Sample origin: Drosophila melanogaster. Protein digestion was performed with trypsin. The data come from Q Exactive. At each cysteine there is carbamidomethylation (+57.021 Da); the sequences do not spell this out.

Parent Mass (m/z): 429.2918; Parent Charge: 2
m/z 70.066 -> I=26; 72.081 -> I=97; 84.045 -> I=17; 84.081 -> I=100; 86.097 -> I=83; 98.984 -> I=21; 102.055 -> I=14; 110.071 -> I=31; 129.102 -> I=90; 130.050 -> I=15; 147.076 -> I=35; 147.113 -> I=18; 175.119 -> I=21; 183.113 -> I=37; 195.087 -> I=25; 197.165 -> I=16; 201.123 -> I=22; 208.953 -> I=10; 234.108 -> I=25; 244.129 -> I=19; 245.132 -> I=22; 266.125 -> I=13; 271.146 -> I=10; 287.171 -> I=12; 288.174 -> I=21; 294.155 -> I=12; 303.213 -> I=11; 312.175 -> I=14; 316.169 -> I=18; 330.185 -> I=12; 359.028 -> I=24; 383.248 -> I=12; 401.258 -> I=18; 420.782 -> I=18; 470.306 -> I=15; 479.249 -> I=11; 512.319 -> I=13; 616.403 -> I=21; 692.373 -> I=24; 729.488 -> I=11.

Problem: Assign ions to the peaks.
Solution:
147.11,y1 +K
616.40,y5
729.49,y6 +I
129.10,y1-H2O
420.78,prec-NH3^2
72.08,V immonium
84.05,E-H2O immonium
84.08,K-NH3 immonium
86.10,L/I immonium
102.06,E immonium

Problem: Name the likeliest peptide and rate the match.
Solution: KILKVEK
Confidence: 0.90

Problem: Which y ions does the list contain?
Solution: y1, y5 and y6.